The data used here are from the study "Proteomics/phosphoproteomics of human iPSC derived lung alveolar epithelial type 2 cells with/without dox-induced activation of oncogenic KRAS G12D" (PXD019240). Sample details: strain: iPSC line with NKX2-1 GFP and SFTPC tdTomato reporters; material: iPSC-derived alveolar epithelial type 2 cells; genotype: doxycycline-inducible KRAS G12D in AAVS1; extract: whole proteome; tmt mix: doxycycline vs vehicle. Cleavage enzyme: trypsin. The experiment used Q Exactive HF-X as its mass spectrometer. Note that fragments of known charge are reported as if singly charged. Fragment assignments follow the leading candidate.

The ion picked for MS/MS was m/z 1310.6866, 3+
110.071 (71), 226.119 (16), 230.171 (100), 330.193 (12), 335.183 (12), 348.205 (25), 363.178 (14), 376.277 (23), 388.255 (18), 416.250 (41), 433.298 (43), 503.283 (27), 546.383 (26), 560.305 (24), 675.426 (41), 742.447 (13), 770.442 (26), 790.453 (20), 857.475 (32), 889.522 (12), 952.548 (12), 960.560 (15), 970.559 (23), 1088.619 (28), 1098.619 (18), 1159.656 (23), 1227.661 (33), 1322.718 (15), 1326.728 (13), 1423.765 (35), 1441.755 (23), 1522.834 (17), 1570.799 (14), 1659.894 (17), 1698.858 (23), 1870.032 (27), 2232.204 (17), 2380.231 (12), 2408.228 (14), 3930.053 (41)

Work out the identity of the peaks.
230.171 (tag ion) | 110.071 (imm H) | 433.298 (y2) | 675.426 (y4) | 416.250 (b1) | 3930.053 (parent) | 1423.765 (y12) | 1227.661 (b9) | 857.475 (b6) | 1088.619 (y9) | 1870.032 (y16) | 503.283 (b2) | 770.442 (b5) | 546.383 (y3) | 348.205 (int(HPL)) | 560.305 (b3) | 376.277 (y1) | 1441.755 (b11) | 970.559 (b7) | 1159.656 (y10) | 1698.858 (b13) | 790.453 (y5) | 388.255 (a1) | 1098.619 (b8) | 2232.204 (y19) | 1522.834 (y13) | 1659.894 (y14) | 226.119 (int(QP)) | 960.560 (y7) | 1322.718 (y11) | 1570.799 (b12) | 363.178 (int(PQH)) | 2408.228 (b19) | 742.447 (a5) | 1326.728 (b10) | 889.522 (y6) | 952.548 (b7-H2O) | 2380.231 (a19)

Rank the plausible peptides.
(+229.16)-WSGPLSLQEVDEQPQHPLHVTYAGAAVDELGK(+229.16)
Estimated confidence: 99%